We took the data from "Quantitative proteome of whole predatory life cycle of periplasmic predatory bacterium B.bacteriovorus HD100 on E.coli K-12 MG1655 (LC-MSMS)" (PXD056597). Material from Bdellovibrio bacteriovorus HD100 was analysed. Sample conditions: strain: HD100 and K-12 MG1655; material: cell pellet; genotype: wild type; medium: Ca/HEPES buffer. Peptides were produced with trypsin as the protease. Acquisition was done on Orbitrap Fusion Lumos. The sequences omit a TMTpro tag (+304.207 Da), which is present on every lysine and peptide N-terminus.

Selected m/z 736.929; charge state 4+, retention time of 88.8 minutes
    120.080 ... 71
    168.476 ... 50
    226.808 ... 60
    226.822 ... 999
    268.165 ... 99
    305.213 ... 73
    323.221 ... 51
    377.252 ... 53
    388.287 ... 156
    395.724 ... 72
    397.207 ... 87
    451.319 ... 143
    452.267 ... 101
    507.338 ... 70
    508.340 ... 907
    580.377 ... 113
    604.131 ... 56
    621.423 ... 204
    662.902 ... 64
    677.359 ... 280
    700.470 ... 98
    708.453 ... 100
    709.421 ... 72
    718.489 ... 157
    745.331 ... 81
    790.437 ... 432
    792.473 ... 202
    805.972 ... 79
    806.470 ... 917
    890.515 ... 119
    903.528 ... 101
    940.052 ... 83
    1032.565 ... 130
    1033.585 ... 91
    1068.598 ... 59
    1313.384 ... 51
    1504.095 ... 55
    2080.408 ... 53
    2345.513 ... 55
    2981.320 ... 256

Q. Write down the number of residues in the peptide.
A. 19 residues long.

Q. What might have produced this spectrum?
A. AWDLLEFKPAVEGATSLGK [near certain, 99%]

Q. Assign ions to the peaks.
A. 120.080 imm(F), 268.165 PAV internal, 305.213 intact tag, 397.207 PAVE internal, 451.319 y1+, 508.340 y2+, 580.377 FK internal, 621.423 y3+, 677.359 b3+, 700.470 KPAV internal, 708.453 y4+, 709.421 EFK internal, 790.437 b4+, 792.473 y5-NH3+, 806.470 b8++, 890.515 b10++, 903.528 b5+, 940.052 b11++, 1032.565 b6+, 1068.598 b14++

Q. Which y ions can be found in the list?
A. y1, y2, y3 and y4.